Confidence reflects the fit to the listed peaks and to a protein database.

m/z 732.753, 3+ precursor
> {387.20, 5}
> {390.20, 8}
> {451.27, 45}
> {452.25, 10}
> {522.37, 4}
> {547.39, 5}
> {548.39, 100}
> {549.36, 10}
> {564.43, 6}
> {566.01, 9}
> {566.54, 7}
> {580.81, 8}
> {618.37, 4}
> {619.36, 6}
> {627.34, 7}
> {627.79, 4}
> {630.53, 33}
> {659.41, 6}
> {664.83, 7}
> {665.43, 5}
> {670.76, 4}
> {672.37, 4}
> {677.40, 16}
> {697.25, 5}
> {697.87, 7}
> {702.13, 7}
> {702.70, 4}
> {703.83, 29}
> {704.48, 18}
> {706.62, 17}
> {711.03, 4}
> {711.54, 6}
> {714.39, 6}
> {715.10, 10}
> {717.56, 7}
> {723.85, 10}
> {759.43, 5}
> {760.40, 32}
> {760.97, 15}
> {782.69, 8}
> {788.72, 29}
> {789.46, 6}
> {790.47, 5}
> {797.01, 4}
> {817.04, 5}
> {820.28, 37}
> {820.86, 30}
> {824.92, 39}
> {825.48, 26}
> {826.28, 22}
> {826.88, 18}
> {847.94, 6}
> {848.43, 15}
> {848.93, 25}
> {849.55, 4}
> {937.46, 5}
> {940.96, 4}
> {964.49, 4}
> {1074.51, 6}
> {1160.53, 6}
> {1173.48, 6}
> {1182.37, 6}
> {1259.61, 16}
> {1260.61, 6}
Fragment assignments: 451.27 (y1) | 548.39 (y2) | 677.40 (y3) | 937.46 (y5) | 964.49 (b7) | 1160.53 (b9) | 580.81 (b9++) | 1259.61 (b10) | 630.53 (b10++) | 703.83 (b11++) | 760.40 (b12++) | 824.92 (b13++) | 659.41 (y3-H2O) | 452.25 (y1 isotope) | 549.36 (y2 isotope) | 1260.61 (b10 isotope)
Best candidate: [TMTpro]-ASIASDDPVVFLEPK[TMTpro] - almost certain
Chemical formula: C88[13C]14H164N18[15N]4O30
Calculated monoisotopic mass: 2195.2335 Da
Intensity explained: 44%
Cleavages seen: 7 of 14
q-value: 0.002
Protein: 3-methyl-2-oxobutanoate dehydrogenase (2-methylpropanoyl-transferring) (KY5_4121, A0A291QBQ8)
Position in protein: 173-187
Taxon: Streptomyces formicae
Observed mass: 2195.237 Da
Stretches of unproven order: A1-D7, P8-V9

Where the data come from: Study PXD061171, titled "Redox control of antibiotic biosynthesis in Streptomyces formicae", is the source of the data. The sample is from Streptomyces formicae. Sample details: material: whole-cell biomass; medium: SFM agar; time: 5 days growth. Digested with trypsin. Instrument: Orbitrap Eclipse; fragmentation: CID. Expect fragment mass errors of up to 0.5 m/z.